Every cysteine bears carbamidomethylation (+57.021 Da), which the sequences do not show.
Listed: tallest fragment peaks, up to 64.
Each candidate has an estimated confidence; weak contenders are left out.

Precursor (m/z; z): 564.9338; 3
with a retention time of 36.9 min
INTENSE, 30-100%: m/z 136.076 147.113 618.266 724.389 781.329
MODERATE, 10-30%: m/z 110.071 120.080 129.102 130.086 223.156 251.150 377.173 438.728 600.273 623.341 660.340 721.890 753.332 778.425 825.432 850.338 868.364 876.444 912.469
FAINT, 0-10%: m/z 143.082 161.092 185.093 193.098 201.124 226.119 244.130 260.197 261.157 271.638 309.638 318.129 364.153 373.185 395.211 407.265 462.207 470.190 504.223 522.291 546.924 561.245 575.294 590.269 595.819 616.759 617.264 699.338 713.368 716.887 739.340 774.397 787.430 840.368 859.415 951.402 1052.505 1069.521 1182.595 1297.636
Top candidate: TRDMGGYSTTTDFIK (high, 99%)
Mods: none
Chemical formula: C72H113N19O26S
Monoisotopic mass: 1691.7825 Da
Error: -1.7 ppm
Backbone bonds with an ion: 12 of 14
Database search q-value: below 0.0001
Measured neutral mass: 1691.780 Da
Residues whose order the peaks leave open: T1-D3
Annotated peaks: 147.11: y1, 260.20: y2, 407.27: y3, 522.29: y4, 623.34: y5, 724.39: y6, 825.43: y7, 912.47: y8, 373.19: b3, 504.22: b4, 561.25: b5, 618.27: b6, 309.64: b6++, 781.33: b7, 868.36: b8, 129.10: y1-H2O, 130.09: y1-NH3, 951.40: b9-H2O, 590.27: a6, 753.33: a7, 840.37: a8, 318.13: internal TTD, 364.15: internal TDF, 120.08: imm(F), 136.08: imm(Y)

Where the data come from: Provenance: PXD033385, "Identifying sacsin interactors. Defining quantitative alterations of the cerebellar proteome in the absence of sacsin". The study covers Homo sapiens and Mus musculus. Sample details: strain: C57BL/6; material: cerebellum; genotype: Sacs knockout; extract: whole tissue lysate (8 M urea); method: Orbitrap Exploris 480. Digestion protease: trypsin. Precursors were fragmented using HCD.